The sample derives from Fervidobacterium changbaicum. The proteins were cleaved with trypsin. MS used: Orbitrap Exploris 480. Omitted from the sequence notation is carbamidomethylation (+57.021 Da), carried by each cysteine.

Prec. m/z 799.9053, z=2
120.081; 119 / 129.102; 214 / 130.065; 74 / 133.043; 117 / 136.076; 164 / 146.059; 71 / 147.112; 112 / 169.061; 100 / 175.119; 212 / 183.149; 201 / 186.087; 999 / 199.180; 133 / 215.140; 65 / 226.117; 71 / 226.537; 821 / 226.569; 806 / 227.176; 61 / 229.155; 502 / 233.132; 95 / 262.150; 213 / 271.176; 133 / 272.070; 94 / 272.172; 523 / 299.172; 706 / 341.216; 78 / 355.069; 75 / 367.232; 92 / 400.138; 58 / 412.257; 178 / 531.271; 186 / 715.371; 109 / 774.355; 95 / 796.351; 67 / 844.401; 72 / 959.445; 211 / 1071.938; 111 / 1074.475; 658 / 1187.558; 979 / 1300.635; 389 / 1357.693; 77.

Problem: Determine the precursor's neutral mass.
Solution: Taking the proton mass 1.00728 off the m/z and then multiplying by 2 gives 1597.796 Da.

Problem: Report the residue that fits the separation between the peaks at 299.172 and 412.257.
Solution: The gap equals 113.085 and corresponds to leucine or isoleucine (L/I), which has a residue mass of 113.084.

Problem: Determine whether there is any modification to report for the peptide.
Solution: None.

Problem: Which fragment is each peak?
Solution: {"y1 +R": 175.119, "y2 +P": 272.172, "y6": 715.371, "y8 +DE": 959.445, "y9 +D": 1074.475, "y10 +I": 1187.558, "y11 +I": 1300.635, "b2 +AN": 186.087, "b3 +I": 299.172, "b4 +I": 412.257, "b2-NH3": 169.061, "a3": 271.176, "int II-CO": 199.180, "int II": 227.176, "int NII": 341.216}

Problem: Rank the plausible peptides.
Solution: ANIIIDDESNLEPR
Conf.: confident, 99%